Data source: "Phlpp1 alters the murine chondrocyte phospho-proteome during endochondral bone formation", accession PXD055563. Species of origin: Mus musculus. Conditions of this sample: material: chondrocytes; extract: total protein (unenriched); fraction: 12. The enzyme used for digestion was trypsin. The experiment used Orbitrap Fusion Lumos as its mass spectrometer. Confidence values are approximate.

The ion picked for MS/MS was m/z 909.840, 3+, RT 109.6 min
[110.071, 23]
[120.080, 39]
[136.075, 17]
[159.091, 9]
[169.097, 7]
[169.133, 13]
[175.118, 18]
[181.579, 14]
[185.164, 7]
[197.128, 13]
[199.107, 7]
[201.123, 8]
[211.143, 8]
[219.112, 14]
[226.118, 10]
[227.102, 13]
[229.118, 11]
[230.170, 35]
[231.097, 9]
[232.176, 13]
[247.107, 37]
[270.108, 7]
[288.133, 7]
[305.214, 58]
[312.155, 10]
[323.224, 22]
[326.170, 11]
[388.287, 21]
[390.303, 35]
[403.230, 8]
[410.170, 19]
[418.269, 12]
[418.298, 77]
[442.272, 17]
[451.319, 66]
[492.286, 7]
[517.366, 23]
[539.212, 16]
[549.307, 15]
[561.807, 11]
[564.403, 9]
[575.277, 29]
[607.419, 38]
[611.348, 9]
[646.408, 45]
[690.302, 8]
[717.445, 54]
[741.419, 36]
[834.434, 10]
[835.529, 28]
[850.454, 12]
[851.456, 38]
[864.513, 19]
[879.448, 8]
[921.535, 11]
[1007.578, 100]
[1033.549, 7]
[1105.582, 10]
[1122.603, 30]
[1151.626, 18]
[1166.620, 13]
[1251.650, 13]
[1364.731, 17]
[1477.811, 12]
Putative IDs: {"[+304.2071]-IVEAFGTEVLLEN[+0.9840]GDIDRK[+304.2071]": 0.99}
Modifications: a TMTpro tag on the N-terminus, deamidation on N13 and a TMTpro tag on K19; Formula: C109[13C]14H201N25[15N]4O39; Monoisotopic mass: 2726.4988 Da; Backbone bonds with an ion: 15 of 18; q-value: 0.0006; Source protein: Dephospho-CoA kinase domain-containing protein (Dcakd, Q8BHC4); Organism: Mus musculus
Interpreted peaks:
y6: 1007.578
b1: 418.298
y1: 451.319
whole tag: 305.214
b4: 717.445
b3: 646.408
immonium F: 120.080
y2: 607.419
a1: 390.303
y7: 1122.603
y4: 835.529
b2: 517.366
b5: 864.513
b8: 1151.626
y9: 1364.731
int(AF): 219.112
y8: 1251.650
y4^2: 418.269
y10: 1477.811
y7^2: 561.807
int(VE): 229.118
b6: 921.535
y7-17: 1105.582
int(TE): 231.097
int(VE-28): 201.123